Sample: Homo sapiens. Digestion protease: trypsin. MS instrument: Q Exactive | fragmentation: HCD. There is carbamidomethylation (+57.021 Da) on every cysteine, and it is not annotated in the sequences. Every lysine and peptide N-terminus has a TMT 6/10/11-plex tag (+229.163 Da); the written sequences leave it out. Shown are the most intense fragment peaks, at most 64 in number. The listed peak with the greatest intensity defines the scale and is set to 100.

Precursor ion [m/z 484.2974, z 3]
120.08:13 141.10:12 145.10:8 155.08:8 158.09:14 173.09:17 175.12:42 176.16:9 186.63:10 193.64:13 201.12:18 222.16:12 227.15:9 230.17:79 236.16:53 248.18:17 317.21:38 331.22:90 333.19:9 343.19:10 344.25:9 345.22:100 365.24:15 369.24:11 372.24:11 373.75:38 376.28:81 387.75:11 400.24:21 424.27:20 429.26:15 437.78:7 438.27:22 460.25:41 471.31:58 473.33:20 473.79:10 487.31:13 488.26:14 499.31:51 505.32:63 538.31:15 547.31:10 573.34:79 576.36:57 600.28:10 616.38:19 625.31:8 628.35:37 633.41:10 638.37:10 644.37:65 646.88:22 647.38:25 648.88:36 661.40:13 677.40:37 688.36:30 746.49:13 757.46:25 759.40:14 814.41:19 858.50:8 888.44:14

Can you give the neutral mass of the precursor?
That works out to 1449.870 Da: (m/z − 1.00728) × 3.

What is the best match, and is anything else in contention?
#1 RFGALTAEK (confidence 99%)

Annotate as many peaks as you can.
F immonium 120.08
b1++ 193.64
cleaved tag 230.17
y1 376.28
b5++ 387.75
b6-H2O++ 429.26
b6++ 438.27
b7++ 473.79
y2-H2O 487.31
y2 505.32
b8++ 538.31
b3-NH3 573.34
y3 576.36
a4 633.41
b4-NH3 644.37
b4 661.40
y4 677.40
b5-NH3 757.46
b6-NH3 858.50

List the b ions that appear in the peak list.
b1, b4, b5, b6, b7 and b8.

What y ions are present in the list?
y1, y2, y3 and y4.

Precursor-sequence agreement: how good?
The error is -0.4 ppm relative to the theoretical m/z of 484.2976.

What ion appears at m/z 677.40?
The peak at m/z 677.40 is the ion y4, which here means the last 4 residues (TAEK), charge 1+.